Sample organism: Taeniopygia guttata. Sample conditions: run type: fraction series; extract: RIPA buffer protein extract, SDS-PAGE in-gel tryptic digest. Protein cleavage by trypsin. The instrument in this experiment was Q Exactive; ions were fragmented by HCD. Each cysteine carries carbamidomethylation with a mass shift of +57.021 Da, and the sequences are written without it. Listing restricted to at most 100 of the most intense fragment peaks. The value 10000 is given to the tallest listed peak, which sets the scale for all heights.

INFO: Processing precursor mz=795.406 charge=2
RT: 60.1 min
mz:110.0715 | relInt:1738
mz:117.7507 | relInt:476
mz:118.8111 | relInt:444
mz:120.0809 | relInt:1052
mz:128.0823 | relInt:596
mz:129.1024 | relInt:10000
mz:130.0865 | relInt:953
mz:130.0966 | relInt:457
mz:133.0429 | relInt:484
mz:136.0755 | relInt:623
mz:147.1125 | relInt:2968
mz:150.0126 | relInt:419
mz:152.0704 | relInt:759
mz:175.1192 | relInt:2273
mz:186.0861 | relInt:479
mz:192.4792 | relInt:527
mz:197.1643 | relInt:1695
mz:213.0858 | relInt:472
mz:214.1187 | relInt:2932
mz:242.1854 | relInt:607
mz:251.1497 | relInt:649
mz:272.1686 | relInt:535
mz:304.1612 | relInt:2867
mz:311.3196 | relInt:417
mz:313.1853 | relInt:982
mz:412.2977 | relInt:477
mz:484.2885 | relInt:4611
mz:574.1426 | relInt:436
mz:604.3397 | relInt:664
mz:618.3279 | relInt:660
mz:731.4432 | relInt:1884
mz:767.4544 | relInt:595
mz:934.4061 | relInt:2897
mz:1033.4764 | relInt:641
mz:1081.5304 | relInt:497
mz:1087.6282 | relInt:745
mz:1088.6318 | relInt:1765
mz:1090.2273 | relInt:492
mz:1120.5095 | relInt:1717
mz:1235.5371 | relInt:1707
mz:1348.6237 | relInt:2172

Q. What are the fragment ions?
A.
| m/z | ion |
|---|---|
| 175.1192 | y1 |
| 304.1612 | y2 |
| 934.4061 | y8 |
| 1033.4764 | y9 |
| 1120.5095 | y10 |
| 1235.5371 | y11 |
| 1348.6237 | y12 |
| 242.1854 | b2 |

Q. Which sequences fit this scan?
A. KILDSVGIETDDER
Reliability: 0.99

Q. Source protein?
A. Large ribosomal subunit protein P2 (RPLP2, H0ZHQ4), residues 25 to 38.

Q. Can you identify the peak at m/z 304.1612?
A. The peak at m/z 304.1612 is the ion y2, which here means the last 2 residues (ER), charge 1+.

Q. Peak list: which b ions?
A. b2.